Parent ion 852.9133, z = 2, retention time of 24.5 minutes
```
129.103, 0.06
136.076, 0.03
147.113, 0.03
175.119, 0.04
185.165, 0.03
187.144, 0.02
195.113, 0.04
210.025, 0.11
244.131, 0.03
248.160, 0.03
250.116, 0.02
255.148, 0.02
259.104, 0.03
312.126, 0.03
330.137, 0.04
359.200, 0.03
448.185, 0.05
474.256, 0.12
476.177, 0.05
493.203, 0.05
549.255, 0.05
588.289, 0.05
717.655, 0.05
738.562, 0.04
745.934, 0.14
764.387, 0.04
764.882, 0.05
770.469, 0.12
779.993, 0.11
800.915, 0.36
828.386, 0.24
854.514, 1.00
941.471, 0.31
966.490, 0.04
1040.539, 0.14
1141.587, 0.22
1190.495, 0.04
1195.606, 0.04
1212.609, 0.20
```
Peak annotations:
y1: 147.113
y2: 248.160
y4: 474.256
y5: 588.289
y7: 828.386
y8: 941.471
y9: 1040.539
y10: 1141.587
y11: 1212.609
b4: 330.137
b5: 493.203
y1-H2O: 129.103
y11-NH3: 1195.606
y14-H2O++: 764.882
b4-H2O: 312.126
b5-NH3: 476.177
int SGN: 259.104
imm(Y): 136.076
Putative IDs:
1. ASGNYATVISH(+15.99)NPETK (0.75)
Observed mass: 1703.812 Da

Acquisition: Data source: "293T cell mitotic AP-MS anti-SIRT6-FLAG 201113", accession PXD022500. Origin (species): Homo sapiens. The study asks how SIRT6 and the anaphase-promoting complex (APC/C) regulate each other during mitosis. HEK293T cells stably expressing FLAG-tagged SIRT6 or an empty vector were arrested in mitosis with paclitaxel, and anti-FLAG immunoprecipitates were analysed by affinity purification mass spectrometry to find SIRT6 interaction partners. Sample conditions: strain: HEK293T; material: cells; treatment: paclitaxel (mitotic arrest); time: mitosis; medium: DMEM with 10% fetal bovine serum; extract: anti-FLAG immunoprecipitation, in-gel digest. Proteolysis: trypsin. Instrument: Q Exactive HF (fragmentation by HCD).